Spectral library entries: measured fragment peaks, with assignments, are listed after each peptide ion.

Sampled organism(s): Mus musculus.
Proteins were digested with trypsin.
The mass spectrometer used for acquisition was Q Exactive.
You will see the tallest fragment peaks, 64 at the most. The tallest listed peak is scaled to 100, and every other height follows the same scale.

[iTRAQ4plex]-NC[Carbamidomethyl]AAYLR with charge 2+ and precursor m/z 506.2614
112.087 3 imm. R-NH3
120.081 1
130.097 2
136.076 13 imm. Y
145.108 9 intact tag
145.114 3
156.113 4
157.109 2 y1-H2O
158.092 10 y1-NH3
162.133 2
175.119 51 y1
231.156 3 a1
232.075 2 int C[Carbamidomethyl]A
235.108 2 int AY
249.160 4 int YL-CO
259.152 10 b1
271.176 11 y2-NH3
275.081 8
277.154 2 int YL
288.203 4 y2
291.215 4
303.112 8 int C[Carbamidomethyl]AA
306.145 3 int AAY
329.091 3
346.118 10
391.188 5 a2
399.212 3
400.128 4
417.155 12
419.183 7 b2
434.239 7 y3-NH3
451.267 4 y3
462.226 3 a3
466.174 2 int C[Carbamidomethyl]AAY
484.313 2
490.220 14 b3
492.292 3
497.748 5 prec-NH3^2
522.303 9 y4
533.263 4 a4
544.232 3 b4-NH3
560.255 2
561.257 36 b4
563.189 2
580.219 2
592.252 5
593.340 13 y5
696.326 6 a5
705.335 5
708.368 5
724.321 13 b5
736.347 2 y6-NH3
739.320 3
753.371 29 y6
776.404 3
777.395 2
833.361 3
849.403 1
850.388 12
867.413 100
878.386 2
879.386 4
880.388 6
881.389 7
Confidence in the match: 99%